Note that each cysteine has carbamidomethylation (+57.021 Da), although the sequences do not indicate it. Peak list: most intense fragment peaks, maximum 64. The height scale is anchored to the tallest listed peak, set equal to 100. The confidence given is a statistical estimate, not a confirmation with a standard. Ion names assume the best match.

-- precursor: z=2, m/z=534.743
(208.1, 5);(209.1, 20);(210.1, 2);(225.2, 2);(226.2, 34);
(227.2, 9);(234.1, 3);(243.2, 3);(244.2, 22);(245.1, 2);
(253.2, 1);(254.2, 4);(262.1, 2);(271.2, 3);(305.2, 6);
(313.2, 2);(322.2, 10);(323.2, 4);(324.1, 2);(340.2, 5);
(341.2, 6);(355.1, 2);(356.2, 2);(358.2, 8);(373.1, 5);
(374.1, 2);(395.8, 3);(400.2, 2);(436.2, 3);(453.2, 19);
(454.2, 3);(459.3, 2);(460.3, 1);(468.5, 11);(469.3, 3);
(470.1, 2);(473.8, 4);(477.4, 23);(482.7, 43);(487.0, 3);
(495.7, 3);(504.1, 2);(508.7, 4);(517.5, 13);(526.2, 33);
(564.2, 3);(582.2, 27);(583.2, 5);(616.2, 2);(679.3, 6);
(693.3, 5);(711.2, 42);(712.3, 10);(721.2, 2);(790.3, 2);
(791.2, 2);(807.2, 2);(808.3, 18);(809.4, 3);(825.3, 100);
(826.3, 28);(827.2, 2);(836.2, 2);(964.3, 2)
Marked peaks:
322.2: y2
453.2: y3
582.2: y4
711.2: y5
825.3: y6
477.4: y7 2+
244.2: b2
358.2: b3
616.2: b5
305.2: y2-NH3
436.2: y3-NH3
564.2: y4-H2O
693.3: y5-H2O
808.3: y6-NH3
468.5: y7-H2O 2+
226.2: b2-H2O
340.2: b3-H2O
341.2: b3-NH3
526.2: prec-H2O 2+
454.2: y3 13C
583.2: y4 13C
712.3: y5 13C
809.4: y6-NH3 13C
826.3: y6 13C
Matches:
#1 DKNEEMFR	99%
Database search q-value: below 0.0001 | Taxon: Bacillus subtilis | Precursor neutral mass: 1067.471 Da | Stretches of unproven order: F7-R8

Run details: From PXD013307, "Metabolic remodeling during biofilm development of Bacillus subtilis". In terms of species, the sample is from Bacillus subtilis subsp. subtilis NCIB 3610 = ATCC 6051 = DSM 10. Cell pellets lysed in 6 M guanidine HCl with heating, methanol precipitation, reduction/alkylation (TCEP/CAA) in urea, overnight trypsin digestion, Strata-X desalting; peptides analysed by nanoLC-MS/MS on Orbitrap instruments. The sample: strain: NCIB 3610; material: pellicle biofilm cells; time: 32 h. For digestion, trypsin was used. The spectra were recorded with HCD fragmentation. Expect fragment mass errors of up to 0.5 m/z.